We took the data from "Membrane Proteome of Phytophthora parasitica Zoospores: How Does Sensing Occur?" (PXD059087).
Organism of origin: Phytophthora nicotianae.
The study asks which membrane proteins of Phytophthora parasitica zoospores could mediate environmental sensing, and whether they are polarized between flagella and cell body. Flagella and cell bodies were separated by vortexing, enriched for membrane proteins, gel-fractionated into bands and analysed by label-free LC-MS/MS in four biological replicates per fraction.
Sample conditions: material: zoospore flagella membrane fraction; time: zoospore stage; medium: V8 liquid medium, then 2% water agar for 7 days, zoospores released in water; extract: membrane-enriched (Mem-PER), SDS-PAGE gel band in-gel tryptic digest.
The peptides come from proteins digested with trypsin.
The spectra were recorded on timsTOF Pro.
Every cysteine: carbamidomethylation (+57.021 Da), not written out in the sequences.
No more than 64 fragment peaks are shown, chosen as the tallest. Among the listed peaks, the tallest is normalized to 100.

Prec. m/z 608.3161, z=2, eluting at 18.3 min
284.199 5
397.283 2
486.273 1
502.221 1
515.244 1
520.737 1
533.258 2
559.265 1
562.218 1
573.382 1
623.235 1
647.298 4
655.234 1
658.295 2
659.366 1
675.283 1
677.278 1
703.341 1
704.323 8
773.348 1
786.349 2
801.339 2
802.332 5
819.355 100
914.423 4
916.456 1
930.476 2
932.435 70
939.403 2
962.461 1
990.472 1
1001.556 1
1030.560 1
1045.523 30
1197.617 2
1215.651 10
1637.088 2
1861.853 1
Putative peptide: GILLN(deam)GNEEQK
Reliability: secure
Mods: deamidation on N5
Formula: C51H86N14O20
Monoisotopic mass: 1214.6143 Da
Share of listed intensity explained: 84%
Bond coverage: 6 of 10
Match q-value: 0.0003
Neutral mass: 1214.618 Da
Order not shown by the fragments: G1-I2, E8-K11
Fragment ions: y7 = 819.355, y8 = 932.435, y9 = 1045.523, y6 = 704.323, b3 = 284.199, y7-NH3 = 802.332, y5 = 647.298, y8-H2O = 914.423, b4 = 397.283, y7-H2O = 801.339, y4 = 533.258, y4-H2O = 515.244